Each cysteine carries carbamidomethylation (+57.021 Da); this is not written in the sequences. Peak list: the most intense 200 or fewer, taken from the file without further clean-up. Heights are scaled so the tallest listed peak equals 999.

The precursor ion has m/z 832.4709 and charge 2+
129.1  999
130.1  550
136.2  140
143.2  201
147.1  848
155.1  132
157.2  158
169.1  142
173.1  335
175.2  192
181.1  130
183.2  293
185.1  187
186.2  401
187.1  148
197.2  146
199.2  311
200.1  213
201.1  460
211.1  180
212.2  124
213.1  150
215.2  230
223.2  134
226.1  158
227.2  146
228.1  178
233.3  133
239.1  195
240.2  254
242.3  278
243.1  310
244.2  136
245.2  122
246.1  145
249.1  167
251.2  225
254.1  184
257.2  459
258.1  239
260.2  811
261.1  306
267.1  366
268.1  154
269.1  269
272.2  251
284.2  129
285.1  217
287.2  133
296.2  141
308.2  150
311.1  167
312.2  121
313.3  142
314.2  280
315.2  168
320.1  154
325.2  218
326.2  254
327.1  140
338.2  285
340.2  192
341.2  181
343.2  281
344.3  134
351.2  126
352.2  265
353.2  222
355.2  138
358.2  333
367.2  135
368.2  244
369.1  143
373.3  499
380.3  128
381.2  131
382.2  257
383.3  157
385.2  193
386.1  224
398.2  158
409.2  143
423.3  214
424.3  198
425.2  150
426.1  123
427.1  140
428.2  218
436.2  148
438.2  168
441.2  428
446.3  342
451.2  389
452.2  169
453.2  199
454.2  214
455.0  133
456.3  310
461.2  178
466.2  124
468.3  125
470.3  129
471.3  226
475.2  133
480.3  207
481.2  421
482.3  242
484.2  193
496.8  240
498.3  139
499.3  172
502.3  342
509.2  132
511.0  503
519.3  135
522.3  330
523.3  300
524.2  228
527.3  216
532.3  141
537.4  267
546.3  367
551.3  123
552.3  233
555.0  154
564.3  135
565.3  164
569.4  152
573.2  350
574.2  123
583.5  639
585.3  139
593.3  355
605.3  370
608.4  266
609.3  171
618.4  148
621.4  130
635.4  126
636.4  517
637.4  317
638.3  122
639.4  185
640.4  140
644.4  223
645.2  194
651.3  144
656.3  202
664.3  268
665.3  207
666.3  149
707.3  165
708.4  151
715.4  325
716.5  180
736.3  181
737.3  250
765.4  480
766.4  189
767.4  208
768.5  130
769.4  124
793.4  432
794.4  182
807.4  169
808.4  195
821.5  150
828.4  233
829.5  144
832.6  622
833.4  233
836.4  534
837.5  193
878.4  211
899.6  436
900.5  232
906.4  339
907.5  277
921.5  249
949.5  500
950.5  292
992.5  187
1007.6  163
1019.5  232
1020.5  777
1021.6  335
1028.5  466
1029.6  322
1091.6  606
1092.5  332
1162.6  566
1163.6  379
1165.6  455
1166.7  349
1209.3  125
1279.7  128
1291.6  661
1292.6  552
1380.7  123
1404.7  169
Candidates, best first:
  GAGVTLHEALAAAELLK	0.99
PTMs: none; Share of listed intensity explained: 38%; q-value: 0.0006; From protein: Transketolase (TKT, P29401); Protein positions: 507-523; Organism: Homo sapiens; Termini: one end was not made by the enzyme
Annotation:
mz,ion
129.1,b2
147.1,y1
186.2,b3
257.2,a4
260.2,y2
267.1,b4-H2O
285.1,b4
358.2,a5
368.2,b5-H2O
373.3,y3
386.1,b5
471.3,a6
481.2,b6-H2O
499.3,b6
502.3,y4
511.0,b11^2
573.2,y5
574.2,y5 isotope
583.5,y11^2
608.4,a7
618.4,b7-H2O
636.4,b7
644.4,y6
715.4,y7
716.5,y7 isotope
765.4,b8
766.4,b8 isotope
828.4,y8
829.5,y8 isotope
836.4,b9
837.5,b9 isotope
899.6,y9
900.5,y9 isotope
949.5,b10
950.5,b10 isotope
1020.5,b11
1021.6,b11 isotope
1028.5,y10
1029.6,y10 isotope
1091.6,b12
1092.5,b12 isotope
1162.6,b13
1163.6,b13 isotope
1165.6,y11
1166.7,y11 isotope
1291.6,b14
1292.6,b14 isotope
1404.7,b15

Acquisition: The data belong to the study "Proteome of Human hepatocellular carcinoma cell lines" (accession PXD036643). The material is from Homo sapiens. Experimental condition: run type: fraction series; strain: HCCLM3; material: cultured cells; health: hepatocellular carcinoma; medium: DMEM with 10% fetal bovine serum; extract: whole-cell lysate tryptic peptides, high-pH reversed-phase fractionated; fraction: 1. Protein digestion was performed with trypsin. Mass spectrometer: Q Exactive HF. Fragmentation method: HCD. Fragment m/z values are accurate only to about 0.5.